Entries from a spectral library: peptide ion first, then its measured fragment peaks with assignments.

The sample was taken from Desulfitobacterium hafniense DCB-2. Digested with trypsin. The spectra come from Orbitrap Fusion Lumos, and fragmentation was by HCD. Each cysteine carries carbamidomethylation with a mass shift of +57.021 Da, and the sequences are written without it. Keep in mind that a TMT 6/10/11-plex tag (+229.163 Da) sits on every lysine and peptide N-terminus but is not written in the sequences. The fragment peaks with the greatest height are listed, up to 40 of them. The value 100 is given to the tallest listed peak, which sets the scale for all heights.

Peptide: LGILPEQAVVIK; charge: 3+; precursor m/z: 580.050
101.071 6 Q immonium
143.119 3 internal-GI-CO
171.114 2 internal-GI
171.150 4 internal-VV-CO
172.109 2 internal-QA-CO
178.252 5
185.166 2
199.109 11 internal-PE-CO
199.145 2 internal-VV
200.104 4 internal-QA
227.104 21 internal-PE
230.171 13 cleaved tag
244.130 16
246.166 7
315.261 2 a1
327.168 2
337.152 2 internal-PEQ-H2O
343.256 5 b1
355.163 35 internal-PEQ
362.254 2
376.278 43 y1
400.278 13 b2
426.200 4 internal-PEQA
485.367 10 a3
489.363 53 y2
491.307 2
513.363 44 b3
526.324 6
526.826 7
588.431 44 y3
598.452 7 a4
625.443 2
626.447 100 b4
687.500 15 y4
758.537 8 y5
824.548 3 a6
852.543 23 b6
869.568 3 y6-NH3
980.601 8 b7
1051.639 9 b8
Chance of being right: 99%

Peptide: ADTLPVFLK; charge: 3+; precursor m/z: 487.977
113.060 5
120.081 19 F immonium
133.087 16
169.134 10
171.093 6
178.251 33
182.118 8
187.108 51
230.171 58 cleaved tag
256.150 7
273.214 13 a1
301.209 30 b1
302.212 32
344.251 4
345.254 15
372.246 21
373.250 68
376.278 28 y1
377.241 5
389.273 4
390.276 21
400.278 8
415.289 13
416.236 12 b2
416.292 100
431.248 9
460.275 8
505.301 5
513.362 4
517.285 23 b3
548.277 4
558.383 4
562.322 29
586.380 6
602.374 8 a4
630.369 34 b4
636.431 16 y3
647.411 15
675.406 21
788.489 5
Chance of being right: 99%

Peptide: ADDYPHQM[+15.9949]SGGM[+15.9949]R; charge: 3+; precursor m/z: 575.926
110.072 9 H immonium
136.076 21 Y immonium
158.093 4 y1-NH3
175.120 7 y1
207.125 7 internal-PH-CO
230.171 5 cleaved tag
235.120 10 internal-PH
266.126 3 internal-HQ
372.201 6 y4-CH4SO
404.199 4
416.237 11 b2
436.199 9 y4
450.727 10
459.233 14 y5-CH4SO
459.279 5
464.725 11 b6^2
473.238 9
484.725 4
523.232 5 y5
527.586 4
527.919 7
528.754 8 b7^2
531.264 100 b3
533.260 5
533.594 21
542.271 28
554.927 20
606.269 11 y6-CH4SO
652.319 4
653.304 8
666.334 11 a4
670.330 31
694.328 92 b4
734.328 13 y7-CH4SO
791.381 8 b5
807.389 13
871.387 6 y8-CH4SO
900.446 4 a6
904.442 6
928.441 7 b6
Chance of being right: 99%

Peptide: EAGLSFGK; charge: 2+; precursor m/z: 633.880
171.092 18
173.150 7
178.250 8
186.154 11
188.160 6
230.171 100 cleaved tag
230.178 8
315.261 7
331.220 24 a1
343.256 10
359.215 43 b1
376.278 20 y1
402.258 10 a2
414.294 28
430.252 21 b2
433.300 28 y2
487.274 37 b3
511.273 7
548.276 6
568.368 7
572.364 23 a4
580.369 21 y3
581.776 6
600.359 28 b4
659.397 6 a5
667.401 34 y4
669.380 7 b5-H2O
687.391 29 b5
780.485 6 y5
806.465 10 a6
834.461 7 b6
837.508 24 y6
891.482 8 b7
908.545 33 y7
909.493 7
1037.589 17
1094.618 7
1108.628 51
1111.634 58
1112.633 61
Chance of being right: 99%